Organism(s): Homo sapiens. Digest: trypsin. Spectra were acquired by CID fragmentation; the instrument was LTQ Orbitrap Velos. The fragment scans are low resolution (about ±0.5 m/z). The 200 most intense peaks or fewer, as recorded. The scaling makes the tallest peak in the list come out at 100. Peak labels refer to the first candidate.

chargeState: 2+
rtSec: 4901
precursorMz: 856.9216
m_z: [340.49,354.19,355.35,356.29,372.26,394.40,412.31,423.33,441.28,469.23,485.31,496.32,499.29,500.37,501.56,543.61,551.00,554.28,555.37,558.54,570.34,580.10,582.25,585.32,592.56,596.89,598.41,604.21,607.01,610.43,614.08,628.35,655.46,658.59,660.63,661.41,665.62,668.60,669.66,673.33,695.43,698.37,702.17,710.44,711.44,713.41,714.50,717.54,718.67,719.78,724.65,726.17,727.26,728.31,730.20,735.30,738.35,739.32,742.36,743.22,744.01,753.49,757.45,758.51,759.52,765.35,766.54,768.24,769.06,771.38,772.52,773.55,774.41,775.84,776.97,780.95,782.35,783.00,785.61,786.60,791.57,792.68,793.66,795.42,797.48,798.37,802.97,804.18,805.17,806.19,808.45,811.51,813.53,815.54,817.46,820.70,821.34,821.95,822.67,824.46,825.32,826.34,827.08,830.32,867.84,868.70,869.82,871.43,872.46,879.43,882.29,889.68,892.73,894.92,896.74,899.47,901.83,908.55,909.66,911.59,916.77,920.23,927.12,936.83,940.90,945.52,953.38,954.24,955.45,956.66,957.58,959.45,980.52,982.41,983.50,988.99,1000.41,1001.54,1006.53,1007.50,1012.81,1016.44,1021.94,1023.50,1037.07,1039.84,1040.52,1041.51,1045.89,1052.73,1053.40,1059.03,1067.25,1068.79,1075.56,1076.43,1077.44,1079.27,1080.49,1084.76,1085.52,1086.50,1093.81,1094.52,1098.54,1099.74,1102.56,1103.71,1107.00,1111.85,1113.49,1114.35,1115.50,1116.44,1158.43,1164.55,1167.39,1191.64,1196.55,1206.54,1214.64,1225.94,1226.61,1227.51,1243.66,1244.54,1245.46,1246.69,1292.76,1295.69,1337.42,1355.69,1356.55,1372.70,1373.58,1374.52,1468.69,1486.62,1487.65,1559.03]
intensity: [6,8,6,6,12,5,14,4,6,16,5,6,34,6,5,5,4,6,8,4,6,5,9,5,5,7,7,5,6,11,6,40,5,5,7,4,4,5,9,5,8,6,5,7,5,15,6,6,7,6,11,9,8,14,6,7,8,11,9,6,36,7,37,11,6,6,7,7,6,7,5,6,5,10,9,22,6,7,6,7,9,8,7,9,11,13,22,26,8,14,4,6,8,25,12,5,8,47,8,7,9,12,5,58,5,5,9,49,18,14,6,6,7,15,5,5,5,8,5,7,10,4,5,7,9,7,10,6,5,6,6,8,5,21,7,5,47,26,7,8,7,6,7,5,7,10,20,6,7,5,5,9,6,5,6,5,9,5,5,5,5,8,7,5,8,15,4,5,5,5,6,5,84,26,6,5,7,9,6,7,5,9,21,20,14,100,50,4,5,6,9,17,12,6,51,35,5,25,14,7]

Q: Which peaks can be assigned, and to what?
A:
y4: 412.31
a4: 441.28
b4: 469.23
y5: 499.29
y5 isotope: 500.37
a5: 570.34
b5: 598.41
y6: 628.35
b6-H2O: 695.43
b6: 713.41
b6 isotope: 714.50
y7-H2O: 739.32
y13++: 744.01
y7: 757.45
y7 isotope: 758.51
b7-H2O: 824.46
y8: 871.43
y8 isotope: 872.46
y9: 1000.41
y9 isotope: 1001.54
b9: 1085.52
y10: 1115.50
y10 isotope: 1116.44
b10-H2O: 1196.55
b10: 1214.64
y11: 1244.54
y11 isotope: 1245.46
y12: 1373.58
y12 isotope: 1374.52
y13-H2O: 1468.69
y13: 1486.62
y13 isotope: 1487.65

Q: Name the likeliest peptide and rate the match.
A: LLLEEDENEESGSIK(+8.01) 99%

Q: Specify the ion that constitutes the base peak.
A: m/z 1244.54, ion y11, the last 11 residues (EDENEESGSIK), charge 1+.